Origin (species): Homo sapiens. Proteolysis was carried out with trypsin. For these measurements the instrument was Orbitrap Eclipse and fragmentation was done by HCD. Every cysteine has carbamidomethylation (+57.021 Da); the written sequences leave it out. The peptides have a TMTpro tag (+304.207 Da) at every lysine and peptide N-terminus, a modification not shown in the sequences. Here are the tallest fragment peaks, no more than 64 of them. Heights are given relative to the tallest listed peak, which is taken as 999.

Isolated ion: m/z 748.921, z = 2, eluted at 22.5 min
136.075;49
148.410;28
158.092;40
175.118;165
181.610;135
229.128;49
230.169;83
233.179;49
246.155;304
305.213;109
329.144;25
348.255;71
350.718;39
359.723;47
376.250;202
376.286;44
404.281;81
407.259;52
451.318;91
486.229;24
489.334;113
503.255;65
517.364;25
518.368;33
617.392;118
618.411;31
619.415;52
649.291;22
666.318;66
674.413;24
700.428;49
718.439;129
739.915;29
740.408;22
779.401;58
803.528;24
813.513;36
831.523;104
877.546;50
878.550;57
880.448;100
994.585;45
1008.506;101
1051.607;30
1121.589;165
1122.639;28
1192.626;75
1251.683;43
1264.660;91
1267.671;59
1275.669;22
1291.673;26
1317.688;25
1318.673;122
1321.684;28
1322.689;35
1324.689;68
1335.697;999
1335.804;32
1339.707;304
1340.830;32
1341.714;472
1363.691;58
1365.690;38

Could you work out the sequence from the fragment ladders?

Neutral mass 1495.827 Da (precursor m/z 748.921, 2+).

The y ions, taken from the C-terminus, build up from water plus a proton (19.018):
y1 175.118: +156.100 = R
y2 246.155: +71.037 = A
y 503.255: +257.100 = maybe A + W, or C(+57.02) + P, or E + Q; order not shown
y 666.318: +163.063 = Y
y 779.401: +113.083 = L/I
y 880.448: +101.047 = T
y 1008.506: +128.058 = Q
y 1121.589: +113.083 = L/I
From the last y ion to the intact peptide (MH+): 375.25 = A with the terminal +304.21

Here is the b series, read from the N-terminus and starting from a proton (1.007):
b1 376.250: +375.243 = A with the terminal +304.21
b2 489.334: +113.084 = L/I
b3 617.392: +128.058 = Q
b4 718.439: +101.047 = T
b5 831.523: +113.084 = L/I
b6 994.585: +163.062 = Y
b7 1051.607: +57.022 = G
b8 1122.639: +71.032 = A
b9 1251.683: +129.044 = E
The last b ion falls 227.14 short of MH+ minus water, which corresponds to maybe A + R, or L/I + N, or Q + V; order not shown

The matched peptide is ALQTIYGAEAR, calculated mass 1495.832 Da. Note that the steps do not separate L from I.

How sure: almost certain, 99%
Identified fragments:
  175.118 y1
  246.155 y2
  503.255 y5
  666.318 y6
  779.401 y7
  880.448 y8
  1008.506 y9
  1121.589 y10
  376.250 b1
  489.334 b2
  617.392 b3
  718.439 b4
  831.523 b5
  994.585 b6
  1051.607 b7
  1122.639 b8
  1251.683 b9
  158.092 y1-NH3
  229.128 y2-NH3
  486.229 y5-NH3
  649.291 y6-NH3
  700.428 b4-H2O
  813.513 b5-H2O
  348.255 a1
  803.528 a5
  739.915 parent-H2O(2+)
  740.408 parent-NH3(2+)
  329.144 int. GAEA
  136.075 Imm-Y
  305.213 tag ion